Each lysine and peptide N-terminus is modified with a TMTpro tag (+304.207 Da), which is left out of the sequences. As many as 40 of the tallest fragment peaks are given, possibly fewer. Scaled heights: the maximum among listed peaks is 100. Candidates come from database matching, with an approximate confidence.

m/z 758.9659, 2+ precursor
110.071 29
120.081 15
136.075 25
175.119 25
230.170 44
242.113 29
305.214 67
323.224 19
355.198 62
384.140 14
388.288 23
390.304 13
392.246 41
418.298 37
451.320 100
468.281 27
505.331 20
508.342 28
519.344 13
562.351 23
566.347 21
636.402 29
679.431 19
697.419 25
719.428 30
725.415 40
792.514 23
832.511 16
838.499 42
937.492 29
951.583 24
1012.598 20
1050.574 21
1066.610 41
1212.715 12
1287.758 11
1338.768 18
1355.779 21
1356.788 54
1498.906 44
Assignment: SLGYLLDK (99%)
Modifications: only the fixed ones | Mass error: +1.0 ppm | Matched intensity: 44% | Backbone bonds with an ion: 7 of 7 | Source protein: Sodium/hydrogen exchanger 1 (Slc9a1, Q61165) | Protein's organism: Mus musculus | Measured neutral mass: 1515.917 Da | Stretches of unproven order: none
Fragment assignments: y1 = 451.320 | y2 = 566.347 | y3 = 679.431 | y4 = 792.514 | y6 = 1012.598 | b1 = 392.246 | b2 = 505.331 | b3 = 562.351 | b4 = 725.415 | b5 = 838.499 | b6 = 951.583 | b7 = 1066.610 | a4 = 697.419 | immonium Y = 136.075 | intact tag = 305.214

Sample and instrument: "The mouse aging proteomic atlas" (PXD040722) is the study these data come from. The sample under study is from Mus musculus. Recorded for this sample: strain: C57BL/6J; genotype: wild type; mixed in run: ages 6, 15, 24 and 30 months. The sample was digested using trypsin. Instrument | Orbitrap Fusion Lumos.